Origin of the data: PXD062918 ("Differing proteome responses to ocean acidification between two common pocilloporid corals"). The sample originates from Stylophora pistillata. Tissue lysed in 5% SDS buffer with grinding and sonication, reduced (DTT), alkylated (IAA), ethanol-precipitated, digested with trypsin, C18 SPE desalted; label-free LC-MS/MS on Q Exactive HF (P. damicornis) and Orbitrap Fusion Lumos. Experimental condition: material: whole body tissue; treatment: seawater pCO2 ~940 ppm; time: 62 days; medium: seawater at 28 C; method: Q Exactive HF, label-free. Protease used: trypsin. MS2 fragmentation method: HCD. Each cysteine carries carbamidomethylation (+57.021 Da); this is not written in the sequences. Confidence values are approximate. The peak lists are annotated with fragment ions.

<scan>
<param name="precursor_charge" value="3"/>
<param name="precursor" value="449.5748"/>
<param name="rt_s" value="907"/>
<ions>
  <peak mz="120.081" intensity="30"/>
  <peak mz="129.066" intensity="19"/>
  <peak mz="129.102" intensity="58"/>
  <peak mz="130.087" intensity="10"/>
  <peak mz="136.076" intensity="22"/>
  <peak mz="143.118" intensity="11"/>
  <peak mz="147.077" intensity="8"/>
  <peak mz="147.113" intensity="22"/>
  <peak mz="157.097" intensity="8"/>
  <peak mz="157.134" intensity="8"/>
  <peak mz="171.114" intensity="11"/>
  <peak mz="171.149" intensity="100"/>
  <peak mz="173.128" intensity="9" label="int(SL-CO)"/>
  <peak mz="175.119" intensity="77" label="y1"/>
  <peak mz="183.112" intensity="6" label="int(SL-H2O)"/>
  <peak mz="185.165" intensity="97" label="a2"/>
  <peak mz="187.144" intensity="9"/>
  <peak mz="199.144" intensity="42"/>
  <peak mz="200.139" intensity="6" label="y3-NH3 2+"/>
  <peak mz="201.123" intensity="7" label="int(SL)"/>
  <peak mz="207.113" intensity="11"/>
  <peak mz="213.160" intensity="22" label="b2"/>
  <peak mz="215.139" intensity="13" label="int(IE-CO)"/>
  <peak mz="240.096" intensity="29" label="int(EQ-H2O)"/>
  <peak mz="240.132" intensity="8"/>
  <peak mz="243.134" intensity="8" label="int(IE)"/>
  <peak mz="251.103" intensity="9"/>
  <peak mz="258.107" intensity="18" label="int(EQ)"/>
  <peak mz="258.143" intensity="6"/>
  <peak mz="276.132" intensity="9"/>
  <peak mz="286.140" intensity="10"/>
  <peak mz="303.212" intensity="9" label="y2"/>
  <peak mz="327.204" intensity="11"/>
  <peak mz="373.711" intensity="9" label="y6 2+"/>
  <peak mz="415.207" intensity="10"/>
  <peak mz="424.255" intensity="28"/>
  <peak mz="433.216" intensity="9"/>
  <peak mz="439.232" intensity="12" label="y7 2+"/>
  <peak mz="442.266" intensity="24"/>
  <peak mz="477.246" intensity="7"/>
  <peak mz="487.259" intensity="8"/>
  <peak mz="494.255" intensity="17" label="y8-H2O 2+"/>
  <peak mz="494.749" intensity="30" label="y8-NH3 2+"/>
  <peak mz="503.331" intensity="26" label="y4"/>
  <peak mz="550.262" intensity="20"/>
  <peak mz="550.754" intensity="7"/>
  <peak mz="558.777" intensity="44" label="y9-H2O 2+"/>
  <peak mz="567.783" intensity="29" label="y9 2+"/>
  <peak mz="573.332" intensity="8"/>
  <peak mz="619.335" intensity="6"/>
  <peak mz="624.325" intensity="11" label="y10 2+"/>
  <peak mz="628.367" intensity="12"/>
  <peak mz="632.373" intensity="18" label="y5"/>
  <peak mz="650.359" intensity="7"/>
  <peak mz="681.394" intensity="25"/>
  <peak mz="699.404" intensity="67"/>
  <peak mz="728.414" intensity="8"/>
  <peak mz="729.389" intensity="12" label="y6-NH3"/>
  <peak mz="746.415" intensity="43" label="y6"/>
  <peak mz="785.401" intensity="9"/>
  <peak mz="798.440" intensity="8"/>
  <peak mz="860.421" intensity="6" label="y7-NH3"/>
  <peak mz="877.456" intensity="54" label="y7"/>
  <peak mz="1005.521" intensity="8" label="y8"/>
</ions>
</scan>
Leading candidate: VIEQMNESLKR (confident)
Mods: none | Chemical formula: C56H99N17O19S | Precursor mass error: +0.1 ppm | Backbone bonds with an ion: 9 of 10 | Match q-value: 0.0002 | From protein: Aflatoxin B1 aldehyde reductase member 2 (Akr7a2, A0A2B4S949) | Measured neutral mass: 1345.703 Da